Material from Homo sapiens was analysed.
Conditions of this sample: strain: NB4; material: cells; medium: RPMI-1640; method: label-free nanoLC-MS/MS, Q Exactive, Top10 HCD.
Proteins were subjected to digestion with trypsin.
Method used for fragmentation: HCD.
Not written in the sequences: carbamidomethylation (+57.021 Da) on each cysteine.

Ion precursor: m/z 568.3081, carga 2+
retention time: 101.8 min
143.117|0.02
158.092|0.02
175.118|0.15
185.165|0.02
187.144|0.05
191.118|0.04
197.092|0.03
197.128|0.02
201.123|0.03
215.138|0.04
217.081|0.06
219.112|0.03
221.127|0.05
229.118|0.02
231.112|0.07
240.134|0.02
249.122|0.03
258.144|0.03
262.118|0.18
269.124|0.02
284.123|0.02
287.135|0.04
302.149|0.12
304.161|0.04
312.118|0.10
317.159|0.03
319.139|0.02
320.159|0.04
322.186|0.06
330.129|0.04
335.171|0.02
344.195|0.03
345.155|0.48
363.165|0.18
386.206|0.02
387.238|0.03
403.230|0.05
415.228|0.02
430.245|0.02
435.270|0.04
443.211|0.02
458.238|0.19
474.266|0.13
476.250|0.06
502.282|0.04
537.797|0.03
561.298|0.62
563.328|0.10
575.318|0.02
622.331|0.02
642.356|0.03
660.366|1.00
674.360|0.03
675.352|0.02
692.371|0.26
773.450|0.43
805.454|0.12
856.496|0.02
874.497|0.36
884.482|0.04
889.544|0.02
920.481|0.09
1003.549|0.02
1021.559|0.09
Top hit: (carb)-AFTLVSAVER, 99%
Modified residues: carbamylation on the N-terminus
Elemental formula: C50H82N14O16
Calculated mass: 1134.6033 Da
Mass error: -1.5 ppm
Protein: Transforming growth factor-beta receptor-associated protein 1 (TGFBRAP1, Q8WUH2)
Species: Homo sapiens
Peaks accounted for: 158.092 y1-17, 175.118 y1, 187.144 TL-28 internal, 197.128 TL-18 internal, 201.123 VE-28 internal, 215.138 TL internal, 221.127 FT-28 internal, 229.118 VE internal, 231.112 FT-18 internal, 240.134 VSA-18 internal, 249.122 FT internal, 258.144 VSA internal, 262.118 b2, 287.135 y2-17, 304.161 y2, 335.171 a3, 345.155 b3-18, 363.165 b3, 386.206 y3-17, 403.230 y3, 458.238 b4-18, 474.266 y4, 476.250 b4, 502.282 y9-18^2, 561.298 y5, 575.318 b5, 642.356 y6-18, 660.366 y6, 773.450 y7, 874.497 y8, 1003.549 y9-18, 1021.559 y9